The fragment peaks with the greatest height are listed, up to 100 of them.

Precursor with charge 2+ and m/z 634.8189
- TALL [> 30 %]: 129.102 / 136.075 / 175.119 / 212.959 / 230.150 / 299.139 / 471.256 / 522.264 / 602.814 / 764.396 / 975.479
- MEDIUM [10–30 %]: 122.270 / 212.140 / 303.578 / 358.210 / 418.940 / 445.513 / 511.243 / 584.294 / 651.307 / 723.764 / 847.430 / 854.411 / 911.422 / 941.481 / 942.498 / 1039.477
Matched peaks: y1 175.119; y4 522.264; y5 651.307; y6 764.396; y7 911.422; y8 1039.477; y9²⁺ 584.294; b2 230.150; b3 358.210; y7-CH4SO 847.430; y8-H2O²⁺ 511.243; b2-H2O 212.140; precursor-CH4SO²⁺ 602.814
Best match: TKQM(ox)LEAFER
Confidence: 99%
Alternatives: none close
Mods: oxidation on M4 | Chemical formula: C54H89N15O18S | Theoretical neutral mass: 1267.6231 Da | Precursor mass error: +0.1 ppm | Share of listed intensity explained: 42% | Neutral mass: 1267.623 Da | Order not fixed by the main ion series: A7-E9

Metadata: Sample origin: Bos taurus. The sample: strain: German Holstein; material: kidney cortex and medulla; medium: total mixed ration, 15% crude protein. Proteins were subjected to digestion with trypsin. The data come from Q Exactive HF.